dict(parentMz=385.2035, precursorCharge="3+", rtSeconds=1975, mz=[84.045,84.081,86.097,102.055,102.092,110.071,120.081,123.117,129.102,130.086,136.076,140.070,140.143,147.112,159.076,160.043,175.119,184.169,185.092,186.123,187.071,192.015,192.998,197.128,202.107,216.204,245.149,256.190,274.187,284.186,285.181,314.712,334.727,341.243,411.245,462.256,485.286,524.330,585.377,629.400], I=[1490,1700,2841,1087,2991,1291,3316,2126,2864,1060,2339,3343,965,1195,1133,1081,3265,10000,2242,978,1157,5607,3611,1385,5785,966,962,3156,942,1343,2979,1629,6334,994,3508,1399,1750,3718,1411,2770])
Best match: ETGENVLHVR
Estimated confidence: 0.99
Modifications: none | Formula: C48H80N16O17 | Monoisotopic mass: 1152.5887 Da | Matched intensity: 20% | Bonds covered: 5 of 9 | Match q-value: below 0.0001 | Protein's organism: Mus musculus | Observed mass: 1152.589 Da
What each peak is: 84.05 is imm(E-H2O), 86.10 is imm(L/I), 102.06 is a1, 110.07 is imm(H), 175.12 is y1, 274.19 is y2, 411.25 is y3, 462.26 is y8 2+, 524.33 is y4

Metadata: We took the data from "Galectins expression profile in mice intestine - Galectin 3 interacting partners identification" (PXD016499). Source species: Mus musculus. Jejunum enterocyte lysates (Triton X-100/NP40); lactose-agarose pull-down with on-bead trypsin/LysC digestion, or Gal3-His Ni-NTA pull-down, SDS-PAGE band, in-gel digestion, StageTip desalting; nanoLC-MS/MS on Q Exactive HF-X or Orbitrap Fusion. Sample details: strain: C57BL/6; material: jejunum enterocytes. Peptides were produced with trypsin as the protease. Fragmentation used: HCD.